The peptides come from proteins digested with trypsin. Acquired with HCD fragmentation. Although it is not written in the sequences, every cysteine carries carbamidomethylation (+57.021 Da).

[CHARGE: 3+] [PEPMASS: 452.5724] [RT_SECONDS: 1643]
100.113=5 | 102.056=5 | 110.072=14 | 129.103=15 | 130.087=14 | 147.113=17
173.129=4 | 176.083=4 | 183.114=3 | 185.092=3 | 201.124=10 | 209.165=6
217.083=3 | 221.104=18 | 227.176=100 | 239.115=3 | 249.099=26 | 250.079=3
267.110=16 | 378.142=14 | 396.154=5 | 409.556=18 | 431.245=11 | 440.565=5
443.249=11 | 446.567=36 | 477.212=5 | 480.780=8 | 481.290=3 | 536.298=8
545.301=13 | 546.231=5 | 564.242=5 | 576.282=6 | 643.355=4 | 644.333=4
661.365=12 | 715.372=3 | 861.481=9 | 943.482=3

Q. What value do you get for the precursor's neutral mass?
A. 1354.695 Da, found by subtracting 1.00728 from the m/z and multiplying the difference by 3.

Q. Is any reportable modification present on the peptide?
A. No, nothing to report.

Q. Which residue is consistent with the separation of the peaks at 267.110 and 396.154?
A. Measured gap 129.044 versus residue mass 129.043: a match to glutamate (E).

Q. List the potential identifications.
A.
* EHEVSIQRTEK - secure, 99%

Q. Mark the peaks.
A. 102.056 a1, 110.072 imm. H, 129.103 y1-H2O, 130.087 y1-NH3, 147.113 y1, 173.129 internal SI-CO, 183.114 internal SI-H2O, 201.124 internal SI, 239.115 a2, 249.099 b2-H2O, 267.110 b2, 378.142 b3-H2O, 396.154 b3, 409.556 y10³⁺, 431.245 y7²⁺, 446.567 precursor-H2O³⁺, 477.212 b4-H2O, 480.780 y8²⁺, 536.298 y9-H2O²⁺, 545.301 y9²⁺, 564.242 b5-H2O, 643.355 y5-H2O, 644.333 y5-NH3, 661.365 y5, 861.481 y7